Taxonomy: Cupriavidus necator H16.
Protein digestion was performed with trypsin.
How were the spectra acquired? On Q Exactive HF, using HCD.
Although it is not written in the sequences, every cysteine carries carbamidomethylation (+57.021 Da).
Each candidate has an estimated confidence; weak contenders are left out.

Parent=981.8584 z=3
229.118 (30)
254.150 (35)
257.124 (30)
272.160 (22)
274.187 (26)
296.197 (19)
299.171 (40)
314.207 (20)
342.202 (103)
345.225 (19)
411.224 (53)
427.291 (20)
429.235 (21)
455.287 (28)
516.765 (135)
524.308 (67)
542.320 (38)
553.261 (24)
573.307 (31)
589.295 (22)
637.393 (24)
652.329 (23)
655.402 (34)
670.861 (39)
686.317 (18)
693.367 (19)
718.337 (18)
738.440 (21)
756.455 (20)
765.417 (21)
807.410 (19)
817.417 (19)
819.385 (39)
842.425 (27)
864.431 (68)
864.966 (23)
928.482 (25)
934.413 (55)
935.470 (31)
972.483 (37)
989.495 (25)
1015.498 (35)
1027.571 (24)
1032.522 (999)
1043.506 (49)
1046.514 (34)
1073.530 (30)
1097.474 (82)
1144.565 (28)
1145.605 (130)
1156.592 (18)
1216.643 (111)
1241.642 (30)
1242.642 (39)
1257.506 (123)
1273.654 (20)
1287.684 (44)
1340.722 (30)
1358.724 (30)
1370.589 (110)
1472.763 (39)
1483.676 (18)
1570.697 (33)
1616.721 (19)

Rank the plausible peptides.
IDLLSLTN[+0.9840]GVMTVLGQAALPAGNYQQVR
Posterior probability: 0.95

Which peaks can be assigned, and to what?
274.187 [y2] | 693.367 [y5] | 807.410 [y6] | 864.431 [y7] | 935.470 [y8] | 1032.522 [y9] | 516.765 [y9(2+)] | 1145.605 [y10] | 573.307 [y10(2+)] | 1216.643 [y11] | 1287.684 [y12] | 1472.763 [y14] | 229.118 [b2] | 342.202 [b3] | 455.287 [b4] | 542.320 [b5] | 655.402 [b6] | 756.455 [b7] | 1027.571 [b10] | 1358.724 [b13] | 1015.498 [y9-17] | 524.308 [b5-18] | 637.393 [b6-18] | 738.440 [b7-18] | 1241.642 [b12-18] | 1340.722 [b13-18] | 314.207 [a3] | 427.291 [a4] | 257.124 [int. QQ] | 299.171 [int. LGQ] | 429.235 [int. DLLS] | 1242.642 [b12-18 isotope]

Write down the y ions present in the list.
y2, y5, y6, y7, y8, y9, y10, y11, y12 and y14.

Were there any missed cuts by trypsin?
No site was missed.

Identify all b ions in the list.
b2, b3, b4, b5, b6, b7, b10 and b13.

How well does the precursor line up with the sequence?
m/z (calc) = 981.8585; error = -0.1 ppm.